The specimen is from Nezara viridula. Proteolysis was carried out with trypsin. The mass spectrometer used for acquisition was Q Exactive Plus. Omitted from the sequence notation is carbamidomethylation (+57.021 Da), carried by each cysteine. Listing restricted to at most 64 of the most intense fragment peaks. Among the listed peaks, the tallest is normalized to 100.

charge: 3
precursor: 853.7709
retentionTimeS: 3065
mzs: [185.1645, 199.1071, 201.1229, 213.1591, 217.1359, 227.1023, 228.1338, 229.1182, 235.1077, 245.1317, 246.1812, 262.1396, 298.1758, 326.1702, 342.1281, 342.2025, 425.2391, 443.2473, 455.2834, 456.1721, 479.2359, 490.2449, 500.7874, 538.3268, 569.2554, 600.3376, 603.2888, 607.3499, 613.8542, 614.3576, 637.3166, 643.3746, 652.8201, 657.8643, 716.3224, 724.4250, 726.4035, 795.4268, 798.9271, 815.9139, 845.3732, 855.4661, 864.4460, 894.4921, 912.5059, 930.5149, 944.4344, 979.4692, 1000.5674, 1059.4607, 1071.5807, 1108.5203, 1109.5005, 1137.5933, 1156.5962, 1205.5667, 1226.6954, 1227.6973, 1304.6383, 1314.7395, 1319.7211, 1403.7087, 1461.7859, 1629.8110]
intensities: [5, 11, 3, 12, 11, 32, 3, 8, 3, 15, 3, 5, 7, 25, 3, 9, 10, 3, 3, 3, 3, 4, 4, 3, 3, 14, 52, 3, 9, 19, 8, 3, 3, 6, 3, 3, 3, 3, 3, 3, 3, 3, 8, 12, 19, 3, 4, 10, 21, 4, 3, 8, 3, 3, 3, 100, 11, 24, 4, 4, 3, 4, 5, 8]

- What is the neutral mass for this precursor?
  Applying (m/z − 1.00728) × 3 yields 2558.291 Da.

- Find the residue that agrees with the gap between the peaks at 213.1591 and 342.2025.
  The observed gap, 129.0434, agrees with the residue mass of glutamate (E), 129.0426.

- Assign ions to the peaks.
  262.14  y2 +DK
490.24  y4 +EV
637.32  y5 +F
864.45  y7 +NL
979.47  y8 +D
1108.52  y9 +E
1205.57  y10 +P
603.29  y10^2
1304.64  y11 +V
652.82  y11^2
1403.71  y12 +V
1629.81  y14 +PE
213.16  b2 +LV
342.20  b3 +E
455.28  b4 +L
643.37  b6 +TS
930.51  b9 +TSV
1156.60  b11 +PE
538.33  b5-18
726.40  b7-18
912.51  b9-18
185.16  a2
199.11  int PE-28
201.12  int VE-28
227.10  int PE
228.13  int NL
229.12  int VE
326.17  int VPE
342.13  int PED
425.24  int VPEV
443.25  int VELT
456.17  int PEDN
569.26  int PEDNL
716.32  int PEDNLF

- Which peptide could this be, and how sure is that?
    LVELTSTSVPEVVPEDNLFEVDK | 0.99

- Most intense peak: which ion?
  The peak at m/z 1205.5667 is the ion y10, which here means the last 10 residues (PEDNLFEVDK), charge 1+.